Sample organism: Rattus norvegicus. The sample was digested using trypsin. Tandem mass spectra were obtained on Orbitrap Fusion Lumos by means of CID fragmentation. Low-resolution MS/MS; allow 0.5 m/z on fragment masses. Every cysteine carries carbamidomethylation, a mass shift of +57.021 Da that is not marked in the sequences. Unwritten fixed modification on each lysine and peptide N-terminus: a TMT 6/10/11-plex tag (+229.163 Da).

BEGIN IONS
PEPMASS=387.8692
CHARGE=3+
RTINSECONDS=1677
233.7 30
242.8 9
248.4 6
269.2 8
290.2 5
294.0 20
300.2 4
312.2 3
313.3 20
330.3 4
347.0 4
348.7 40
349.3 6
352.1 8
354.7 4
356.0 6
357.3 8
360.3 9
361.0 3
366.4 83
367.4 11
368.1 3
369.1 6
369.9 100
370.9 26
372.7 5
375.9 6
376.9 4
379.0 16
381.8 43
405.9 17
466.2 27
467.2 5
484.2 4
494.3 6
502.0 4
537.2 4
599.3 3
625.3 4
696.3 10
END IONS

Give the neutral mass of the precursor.
The neutral mass is 1160.586 Da, from (m/z − 1.00728) × 3.

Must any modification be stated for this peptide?
The answer is no.

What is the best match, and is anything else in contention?
HEEAPGHR
Estimated probability: 0.99

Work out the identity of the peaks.
- y4^2+, 233.7
- y5^2+, 269.2
- y2-H2O, 294.0
- y2, 312.2
- b3^2+, 313.3
- b4^2+, 348.7
- y3, 369.1
- parent-H2O^3+, 381.8
- y4, 466.2
- y4 isotope, 467.2
- b7^2+, 494.3
- y5, 537.2
- b3, 625.3
- b4, 696.3

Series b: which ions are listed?
b3, b4 and b7.

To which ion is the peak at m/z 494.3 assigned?
The identity of the m/z 494.3 peak is b7^2+: the first 7 residues (HEEAPGH), charge 2+.

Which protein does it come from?
Cysteine and glycine-rich protein 1 (Csrp1, P47875), residues 92 to 99.